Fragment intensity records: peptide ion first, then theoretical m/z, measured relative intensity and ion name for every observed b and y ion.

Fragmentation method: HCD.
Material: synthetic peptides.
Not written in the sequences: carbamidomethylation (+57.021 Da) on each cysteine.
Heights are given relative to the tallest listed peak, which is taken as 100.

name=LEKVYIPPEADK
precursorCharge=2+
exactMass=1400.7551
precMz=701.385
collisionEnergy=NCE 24
Product m/z	Int.	ion
147.113	3	y1
243.134	6	b2
262.140	3	y2
333.177	2	y3
371.229	17	b3
385.208	5	y7^2+
470.297	44	b4
559.272	4	y5
580.322	45	y10^2+
633.361	16	b5
644.843	5	y11^2+
656.325	100	y6
746.445	44	b6
769.409	23	y7
932.472	60	y8
1031.541	29	y9
1159.636	6	y10
1255.657	2	b11
//

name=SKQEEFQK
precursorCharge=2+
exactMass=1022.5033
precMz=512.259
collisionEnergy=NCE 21
Product m/z	Int.	ion
147.113	14	y1
216.134	58	b2
275.171	4	y2
344.193	13	b3
404.695	3	y6^2+
422.240	13	y3
468.743	14	y7^2+
473.235	7	b4
551.282	12	y4
602.278	11	b5
680.325	27	y5
749.346	6	b6
808.384	100	y6
877.405	15	b7
//

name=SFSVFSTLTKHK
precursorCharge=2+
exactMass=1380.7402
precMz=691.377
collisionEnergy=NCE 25
Product m/z	Int.	ion
147.113	66	y1
235.108	52	b2
284.172	46	y2
322.140	51	b3
412.267	12	y3
421.208	16	b4
481.277	16	y8^2+
513.314	23	y4
530.811	27	y9^2+
568.277	9	b5
574.327	93	y10^2+
618.325	10	b11^2+
626.398	13	y5
647.861	16	y11^2+
655.309	3	b6
727.446	23	y6
756.356	2	b7
814.478	68	y7
961.547	100	y8
970.488	3	b9
1060.615	14	y9
1098.583	5	b10
1147.647	69	y10
//

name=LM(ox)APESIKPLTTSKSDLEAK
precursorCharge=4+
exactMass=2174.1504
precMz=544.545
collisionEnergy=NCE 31
Product m/z	Int.	ion
147.113	15	y1
218.150	41	y2
261.127	27	b2
332.164	16	b3
347.193	2	y3
395.719	3	y7^2+
430.570	10	y12^3+
439.235	4	y8^2+
460.277	11	y4
473.268	6	y13^3+
489.759	5	y9^2+
534.292	1	b15^3+
539.973	6	y15^3+
540.283	15	y10^2+
548.807	1	b10^2+
558.259	3	b5
575.304	5	y5
582.988	3	y16^3+
596.825	1	y11^2+
610.329	2	b17^3+
615.339	88	y17^3+
639.018	100	y18^3+
645.351	47	y12^2+
653.343	2	b18^3+
662.336	30	y6
688.029	22	y19^3+
693.371	3	b13^2+
709.398	15	y13^2+
758.375	5	b7
765.940	3	y14^2+
790.430	6	y7
800.934	1	b15^2+
809.457	16	y15^2+
858.448	2	b16^2+
873.978	14	y16^2+
877.463	9	y8
922.504	29	y17^2+
958.023	2	y18^2+
978.510	5	y9
979.511	3	b18^2+
1079.558	5	y10
1289.695	10	y12
//

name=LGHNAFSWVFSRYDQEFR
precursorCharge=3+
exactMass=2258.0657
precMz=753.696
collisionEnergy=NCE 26
Product m/z	Int.	ion
175.119	7	y1
308.172	33	b3
322.187	20	y2
422.215	13	b4
493.252	13	b5
579.289	13	y4
640.320	7	b6
766.868	7	y11^2+
810.384	27	y12^2+
883.918	47	y13^2+
919.436	53	y14^2+
969.450	13	b16^2+
976.458	100	y15^2+
//

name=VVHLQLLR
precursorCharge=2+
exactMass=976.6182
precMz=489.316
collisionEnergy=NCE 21
Product m/z	Int.	ion
175.119	3	y1
199.144	5	b2
288.203	3	y2
336.203	15	b3
390.248	100	y6^2+
401.287	2	y3
439.782	10	y7^2+
449.287	8	b4
529.346	11	y4
577.346	2	b5
642.430	21	y5
690.430	3	b6
779.489	18	y6
803.514	3	b7
//

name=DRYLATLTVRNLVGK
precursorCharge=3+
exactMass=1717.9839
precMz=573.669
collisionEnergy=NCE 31
Product m/z	Int.	ion
147.113	40	y1
204.134	85	y2
303.203	10	y3
443.777	5	y8^2+
586.362	5	y11^2+
595.338	10	b10^2+
619.320	15	b5
652.359	30	b11^2+
708.902	55	b12^2+
720.367	15	b6
758.436	100	b13^2+
786.946	55	b14^2+
833.452	15	b7
886.547	10	y8
//

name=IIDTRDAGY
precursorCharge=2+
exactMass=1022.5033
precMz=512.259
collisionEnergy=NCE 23
Product m/z	Int.	ion
182.081	10	y1
227.175	24	b2
239.103	5	y2
342.202	3	b3
421.722	2	b8^2+
455.717	3	y8^2+
581.268	2	y5
682.315	10	y6
785.415	6	b7
797.342	100	y7
842.437	9	b8
910.427	17	y8
//

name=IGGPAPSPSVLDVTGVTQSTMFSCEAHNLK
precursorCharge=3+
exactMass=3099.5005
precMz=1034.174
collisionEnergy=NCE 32
Product m/z	Int.	ion
147.113	16	y1
171.113	8	b2
228.134	21	b3
260.197	14	y2
325.187	12	b4
374.240	41	y3
396.224	92	b5
479.724	5	y8^2+
493.277	12	b6
511.299	60	y4
553.258	16	y9^2+
580.309	39	b7
582.336	49	y5
618.779	11	y10^2+
669.302	12	y11^2+
711.378	19	y6
712.818	6	y12^2+
764.394	8	b9
776.848	6	y13^2+
827.372	19	y14^2+
863.462	32	b10
871.409	33	y7
876.906	5	y15^2+
905.417	12	y16^2+
955.940	16	y17^2+
958.441	100	y8
976.546	23	b11
1005.475	7	y18^2+
1062.988	14	y19^2+
1091.573	52	b12
1105.510	99	y9
1119.530	12	y20^2+
1169.064	6	y21^2+
1190.642	22	b13
1212.580	9	y22^2+
1236.550	62	y10
1261.107	53	y23^2+
1291.689	9	b14
1304.623	13	y24^2+
1337.598	54	y11
1348.711	31	b15
1353.149	80	y25^2+
1388.668	5	y26^2+
1424.630	84	y12
1447.779	19	b16
1548.827	4	b17
1552.688	24	y13
1653.736	51	y14
1752.804	7	y15
1809.826	22	y16
1910.874	20	y17
//

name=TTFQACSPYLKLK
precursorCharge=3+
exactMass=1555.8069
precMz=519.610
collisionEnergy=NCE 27
Product m/z	Int.	ion
147.113	6	y1
203.103	29	b2
260.197	5	y2
381.250	14	y6^2+
388.292	5	y3
424.766	4	y7^2+
478.230	2	b4
501.376	6	y4
504.781	5	y8^2+
540.299	21	y9^2+
549.267	3	b5
604.329	25	y10^2+
664.439	5	y5
677.863	100	y11^2+
728.387	16	y12^2+
761.492	22	y6
848.524	11	y7
1008.555	7	y8
1079.592	17	y9
//

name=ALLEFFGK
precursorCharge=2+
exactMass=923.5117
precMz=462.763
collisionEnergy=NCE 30
Product m/z	Int.	ion
147.113	11	y1
185.128	58	b2
204.134	34	y2
298.213	8	b3
351.203	40	y3
498.271	53	y4
627.314	60	y5
740.398	100	y6
853.482	7	y7
//